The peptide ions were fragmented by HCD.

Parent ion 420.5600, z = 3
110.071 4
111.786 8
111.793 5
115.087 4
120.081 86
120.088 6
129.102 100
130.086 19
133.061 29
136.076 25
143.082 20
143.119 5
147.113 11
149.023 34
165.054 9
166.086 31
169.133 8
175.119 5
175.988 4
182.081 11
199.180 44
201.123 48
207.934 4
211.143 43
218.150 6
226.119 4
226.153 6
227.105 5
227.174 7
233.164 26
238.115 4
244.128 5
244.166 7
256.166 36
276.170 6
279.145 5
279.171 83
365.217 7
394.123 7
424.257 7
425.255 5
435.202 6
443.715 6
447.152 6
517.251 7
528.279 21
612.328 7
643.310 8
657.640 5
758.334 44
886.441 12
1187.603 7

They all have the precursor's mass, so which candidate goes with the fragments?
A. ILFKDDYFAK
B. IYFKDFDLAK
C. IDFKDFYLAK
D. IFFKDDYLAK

A, peptide ILFKDDYFAK.

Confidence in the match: 0.99
Explained peaks:
  120.081 immonium F
  129.102 y1-H2O
  130.086 y1-NH3
  136.076 immonium Y
  147.113 y1
  199.180 a2
  201.123 y2-NH3
  218.150 y2
  227.174 b2
  365.217 y3
  394.123 internal DDY
  435.202 y7-NH3^2+
  443.715 y7^2+
  517.251 y8^2+
  528.279 y4
  643.310 y5
  758.334 y6